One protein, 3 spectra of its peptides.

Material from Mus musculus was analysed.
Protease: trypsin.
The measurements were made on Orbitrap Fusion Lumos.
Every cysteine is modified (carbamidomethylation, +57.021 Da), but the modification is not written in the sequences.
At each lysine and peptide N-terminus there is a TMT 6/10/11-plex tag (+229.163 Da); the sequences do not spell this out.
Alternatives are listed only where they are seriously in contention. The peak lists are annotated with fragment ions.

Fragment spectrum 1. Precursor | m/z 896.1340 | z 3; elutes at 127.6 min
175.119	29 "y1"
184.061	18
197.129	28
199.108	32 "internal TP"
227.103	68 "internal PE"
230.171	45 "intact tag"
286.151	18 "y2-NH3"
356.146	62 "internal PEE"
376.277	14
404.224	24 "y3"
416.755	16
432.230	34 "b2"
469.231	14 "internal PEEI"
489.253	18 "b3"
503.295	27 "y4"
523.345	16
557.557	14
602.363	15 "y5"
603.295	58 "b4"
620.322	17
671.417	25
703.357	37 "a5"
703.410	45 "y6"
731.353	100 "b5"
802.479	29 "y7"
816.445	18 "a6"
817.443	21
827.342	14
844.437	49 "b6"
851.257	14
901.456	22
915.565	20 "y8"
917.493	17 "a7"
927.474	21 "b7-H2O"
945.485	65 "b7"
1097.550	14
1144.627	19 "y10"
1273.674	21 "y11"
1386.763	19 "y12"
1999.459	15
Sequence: SDGNQLTPEEIENDLVTVVTQR
Estimated confidence: 0.99
Runners-up: n/a

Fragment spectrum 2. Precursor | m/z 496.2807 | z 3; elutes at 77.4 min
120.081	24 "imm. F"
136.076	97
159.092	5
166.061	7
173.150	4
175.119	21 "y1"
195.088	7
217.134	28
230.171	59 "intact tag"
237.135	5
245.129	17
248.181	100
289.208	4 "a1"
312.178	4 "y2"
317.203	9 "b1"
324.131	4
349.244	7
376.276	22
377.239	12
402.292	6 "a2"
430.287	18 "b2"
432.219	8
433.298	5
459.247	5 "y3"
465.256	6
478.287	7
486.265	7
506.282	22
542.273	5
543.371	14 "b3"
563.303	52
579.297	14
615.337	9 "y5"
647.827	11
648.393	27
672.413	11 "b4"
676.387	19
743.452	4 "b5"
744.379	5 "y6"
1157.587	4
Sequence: SILEAEGVFHR
Estimated confidence: 0.99
Runners-up: n/a

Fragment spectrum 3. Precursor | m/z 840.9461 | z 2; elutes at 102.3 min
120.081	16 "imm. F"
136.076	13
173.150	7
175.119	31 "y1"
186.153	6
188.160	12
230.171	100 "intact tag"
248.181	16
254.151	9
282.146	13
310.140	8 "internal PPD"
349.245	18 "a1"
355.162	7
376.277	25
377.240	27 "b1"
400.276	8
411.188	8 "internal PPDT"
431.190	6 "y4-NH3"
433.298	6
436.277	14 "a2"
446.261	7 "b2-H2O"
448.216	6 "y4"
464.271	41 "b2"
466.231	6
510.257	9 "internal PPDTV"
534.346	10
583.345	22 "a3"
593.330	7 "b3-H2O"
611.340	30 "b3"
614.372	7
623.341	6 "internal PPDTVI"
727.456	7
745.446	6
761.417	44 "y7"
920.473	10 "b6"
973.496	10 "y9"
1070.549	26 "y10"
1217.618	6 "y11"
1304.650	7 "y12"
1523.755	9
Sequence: FSFPPDTVIGSER
Estimated confidence: 0.99
Runners-up: n/a

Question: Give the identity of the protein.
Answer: CD109 antigen (Cd109, Q8R422).

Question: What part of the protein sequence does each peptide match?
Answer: SILEAEGVFHR (71-81), SDGNQLTPEEIENDLVTVVTQR (380-401), FSFPPDTVIGSER (884-896).

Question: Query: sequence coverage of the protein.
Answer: 46 of 1442 residues, which is 3%.